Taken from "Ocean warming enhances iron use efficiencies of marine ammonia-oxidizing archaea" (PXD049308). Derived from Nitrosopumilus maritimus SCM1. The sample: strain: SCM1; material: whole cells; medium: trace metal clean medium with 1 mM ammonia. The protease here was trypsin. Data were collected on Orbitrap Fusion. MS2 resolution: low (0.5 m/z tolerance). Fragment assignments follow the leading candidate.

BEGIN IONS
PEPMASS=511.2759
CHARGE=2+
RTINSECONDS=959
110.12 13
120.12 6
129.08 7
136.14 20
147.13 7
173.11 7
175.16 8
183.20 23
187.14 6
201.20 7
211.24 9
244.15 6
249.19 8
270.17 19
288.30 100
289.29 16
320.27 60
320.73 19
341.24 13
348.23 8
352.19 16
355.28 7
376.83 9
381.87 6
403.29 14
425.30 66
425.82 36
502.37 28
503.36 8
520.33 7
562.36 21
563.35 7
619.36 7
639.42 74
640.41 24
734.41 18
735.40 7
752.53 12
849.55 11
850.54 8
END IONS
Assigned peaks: y1 +R 175.16 | y2 +L 288.30 | y3 +D 403.29 | y5 +HV 639.42 | y5++ 320.27 | y6 +I 752.53 | y6++ 376.83 | y7 +P 849.55 | y7++ 425.30 | b2 +GD 173.11 | b3 +P 270.17 | b5 +IH 520.33 | b6 +V 619.36 | b7 +D 734.41 | a4 355.28 | H immonium 110.12 | y5 13C 640.41 | y7 13C 850.54
Sequence: GDPIHVDLR 0.99
Mods: none
Formula: C44H72N14O14
Calculated monoisotopic mass: 1020.5352 Da
Precursor mass error: +2.0 ppm
Bonds covered: 7 of 8
Protein: Endonuclease GajA/Old nuclease/RecF-like AAA domain-containing protein (Nmar_1398, A9A3N2)
Location: 316-324
Neutral mass: 1020.537 Da
Order taken from the database: G1-D2